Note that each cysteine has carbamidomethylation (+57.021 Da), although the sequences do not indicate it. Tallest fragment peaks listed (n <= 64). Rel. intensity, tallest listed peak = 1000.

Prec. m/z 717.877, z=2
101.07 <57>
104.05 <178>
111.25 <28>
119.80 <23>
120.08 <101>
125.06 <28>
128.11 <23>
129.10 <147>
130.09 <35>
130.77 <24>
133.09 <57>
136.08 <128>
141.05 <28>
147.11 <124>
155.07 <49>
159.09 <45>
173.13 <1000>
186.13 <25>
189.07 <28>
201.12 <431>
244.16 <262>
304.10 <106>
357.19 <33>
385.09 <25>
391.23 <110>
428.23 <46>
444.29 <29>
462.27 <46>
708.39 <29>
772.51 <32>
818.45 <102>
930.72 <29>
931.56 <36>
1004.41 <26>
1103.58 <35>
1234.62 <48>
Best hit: TVMGDLGWIAFPK - secure
Bond coverage: 7 of 12; From protein: Ephrin type-A receptor 5 (EPHA5, P54756); Location: 68-80; Protein's organism: Homo sapiens; Observed mass: 1433.739 Da; Residues whose order the peaks leave open: T1-V2, G4-L6, G7-I9
Peaks accounted for:
101.07 <57> "?"
104.05 <178> "imm. M"
111.25 <28> "?"
119.80 <23> "?"
120.08 <101> "imm. F"
125.06 <28> "?"
128.11 <23> "?"
129.10 <147> "y1-H2O"
130.09 <35> "y1-NH3"
130.77 <24> "?"
133.09 <57> "?"
136.08 <128> "?"
141.05 <28> "?"
147.11 <124> "y1"
155.07 <49> "?"
159.09 <45> "imm. W"
173.13 <1000> "a2"
186.13 <25> "?"
189.07 <28> "internal MG"
201.12 <431> "b2"
244.16 <262> "y2"
304.10 <106> "internal MGD"
357.19 <33> "internal LGW"
385.09 <25> "?"
391.23 <110> "y3"
428.23 <46> "?"
444.29 <29> "?"
462.27 <46> "y4"
708.39 <29> "?"
772.51 <32> "?"
818.45 <102> "y7"
930.72 <29> "?"
931.56 <36> "?"
1004.41 <26> "?"
1103.58 <35> "y10"
1234.62 <48> "y11"

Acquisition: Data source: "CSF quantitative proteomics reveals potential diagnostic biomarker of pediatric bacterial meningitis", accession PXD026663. The specimen is from Homo sapiens. The sample: material: cerebrospinal fluid. Protease for the digest: trypsin. MS/MS acquired on Q Exactive. Fragments with a clear isotope pattern were recalculated as singly charged ions.